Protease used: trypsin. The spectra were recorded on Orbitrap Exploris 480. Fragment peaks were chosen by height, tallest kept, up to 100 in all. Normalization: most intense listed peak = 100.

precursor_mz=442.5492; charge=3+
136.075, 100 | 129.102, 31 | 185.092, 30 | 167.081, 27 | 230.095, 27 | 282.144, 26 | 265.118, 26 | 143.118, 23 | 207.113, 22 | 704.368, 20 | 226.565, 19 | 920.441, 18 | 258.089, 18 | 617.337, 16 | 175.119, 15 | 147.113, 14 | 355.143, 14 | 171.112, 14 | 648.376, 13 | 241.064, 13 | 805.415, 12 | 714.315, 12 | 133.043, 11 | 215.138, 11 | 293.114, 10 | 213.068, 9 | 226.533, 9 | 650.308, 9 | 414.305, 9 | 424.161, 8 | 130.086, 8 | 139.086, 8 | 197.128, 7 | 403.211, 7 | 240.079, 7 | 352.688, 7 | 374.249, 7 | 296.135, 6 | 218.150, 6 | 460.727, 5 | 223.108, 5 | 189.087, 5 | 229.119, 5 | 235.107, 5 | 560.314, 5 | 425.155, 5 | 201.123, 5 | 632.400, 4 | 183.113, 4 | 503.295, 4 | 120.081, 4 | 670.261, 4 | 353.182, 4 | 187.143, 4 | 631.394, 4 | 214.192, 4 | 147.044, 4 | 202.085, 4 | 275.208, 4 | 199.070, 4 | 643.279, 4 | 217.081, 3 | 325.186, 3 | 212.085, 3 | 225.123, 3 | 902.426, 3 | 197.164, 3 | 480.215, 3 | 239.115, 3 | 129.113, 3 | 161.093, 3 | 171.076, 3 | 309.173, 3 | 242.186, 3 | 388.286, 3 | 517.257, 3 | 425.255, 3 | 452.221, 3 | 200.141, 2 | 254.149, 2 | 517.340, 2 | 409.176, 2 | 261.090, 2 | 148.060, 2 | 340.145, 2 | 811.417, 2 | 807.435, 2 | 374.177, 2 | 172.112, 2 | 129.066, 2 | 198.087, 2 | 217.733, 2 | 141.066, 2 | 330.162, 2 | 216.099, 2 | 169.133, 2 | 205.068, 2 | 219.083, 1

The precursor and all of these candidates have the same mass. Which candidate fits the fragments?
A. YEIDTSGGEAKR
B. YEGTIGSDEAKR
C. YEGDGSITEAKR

Answer A: YEIDTSGGEAKR.

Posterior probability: 99%
Labelled peaks: 175.119 (y1), 374.249 (y3), 503.295 (y4), 560.314 (y5), 617.337 (y6), 309.173 (y6^2+), 704.368 (y7), 352.688 (y7^2+), 805.415 (y8), 403.211 (y8^2+), 920.441 (y9), 460.727 (y9^2+), 293.114 (b2), 902.426 (y9-18), 265.118 (a2), 129.113 (imm. R), 136.075 (imm. Y)